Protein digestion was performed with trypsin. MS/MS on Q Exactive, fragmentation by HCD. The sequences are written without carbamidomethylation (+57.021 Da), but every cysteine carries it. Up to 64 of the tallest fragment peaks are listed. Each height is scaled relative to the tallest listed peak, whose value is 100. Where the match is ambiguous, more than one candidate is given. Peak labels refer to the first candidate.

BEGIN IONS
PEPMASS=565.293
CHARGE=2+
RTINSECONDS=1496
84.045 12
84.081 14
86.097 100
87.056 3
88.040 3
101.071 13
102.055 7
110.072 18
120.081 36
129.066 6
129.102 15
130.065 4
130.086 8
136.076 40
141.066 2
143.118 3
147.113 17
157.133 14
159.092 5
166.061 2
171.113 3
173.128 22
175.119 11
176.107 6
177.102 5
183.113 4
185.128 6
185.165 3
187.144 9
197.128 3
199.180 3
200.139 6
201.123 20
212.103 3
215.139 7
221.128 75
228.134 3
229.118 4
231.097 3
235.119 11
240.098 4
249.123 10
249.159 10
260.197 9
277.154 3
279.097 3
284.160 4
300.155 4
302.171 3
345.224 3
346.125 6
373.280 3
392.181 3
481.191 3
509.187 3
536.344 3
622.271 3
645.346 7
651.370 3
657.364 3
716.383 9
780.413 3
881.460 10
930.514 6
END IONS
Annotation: {"147.113": "y(1) +K", "260.197": "y(2) +L", "373.280": "y(3) +L", "536.344": "y(4) +Y", "651.370": "y(5) +D", "780.413": "y(6) +E", "881.460": "y(7) +T", "249.123": "b(2) +TF", "129.102": "y(1)-H2O", "130.086": "y(1)-NH3", "221.128": "a(2)", "231.097": "int TE", "249.159": "int YL-CO", "277.154": "int YL", "279.097": "int DY", "346.125": "int TED", "392.181": "int DYL", "509.187": "int TEDY", "84.045": "imm E-H2O", "84.081": "imm K-NH3", "86.097": "imm L/I", "88.040": "imm D", "102.055": "imm E", "120.081": "imm F", "136.076": "imm Y"}
Best candidate: TFTEDYLLK - 99%
Modifications: none